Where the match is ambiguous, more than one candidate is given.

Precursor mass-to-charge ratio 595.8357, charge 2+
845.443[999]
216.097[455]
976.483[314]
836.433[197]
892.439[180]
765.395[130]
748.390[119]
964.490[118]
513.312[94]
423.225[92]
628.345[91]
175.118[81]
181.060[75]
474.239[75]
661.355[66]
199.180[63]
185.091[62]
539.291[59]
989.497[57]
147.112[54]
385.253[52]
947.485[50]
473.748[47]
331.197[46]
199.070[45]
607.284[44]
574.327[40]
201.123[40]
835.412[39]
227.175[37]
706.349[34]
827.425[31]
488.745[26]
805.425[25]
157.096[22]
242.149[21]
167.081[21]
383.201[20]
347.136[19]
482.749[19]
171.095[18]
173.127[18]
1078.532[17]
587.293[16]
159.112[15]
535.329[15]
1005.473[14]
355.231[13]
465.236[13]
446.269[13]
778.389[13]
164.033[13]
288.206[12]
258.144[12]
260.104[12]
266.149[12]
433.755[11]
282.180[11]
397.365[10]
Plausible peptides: {"ILQAHDQPIR": "99%"}
Modifications: none; Molecular formula: C52H87N17O15; Calculated monoisotopic mass: 1189.6568 Da; Mass error: +0.1 ppm; Explained intensity: 26%; Bond coverage: 9 of 9; Neutral mass: 1189.657 Da; Termini: one end was not made by the enzyme; Order taken from the database: none
Interpreted peaks:
175.118  y1
199.180  a2
227.175  b2
288.206  y2
355.231  b3
383.201  y6^2
385.253  y3
473.748  y8-H2O^2
474.239  y8-NH3^2
482.749  y8^2
513.312  y4
539.291  y9^2
628.345  y5
765.395  y6
836.433  y7
964.490  y8

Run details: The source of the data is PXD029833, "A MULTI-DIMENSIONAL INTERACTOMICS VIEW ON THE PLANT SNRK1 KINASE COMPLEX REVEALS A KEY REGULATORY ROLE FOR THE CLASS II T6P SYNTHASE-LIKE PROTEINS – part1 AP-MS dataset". Source species: Arabidopsis thaliana. Proteins were proteolysed with trypsin.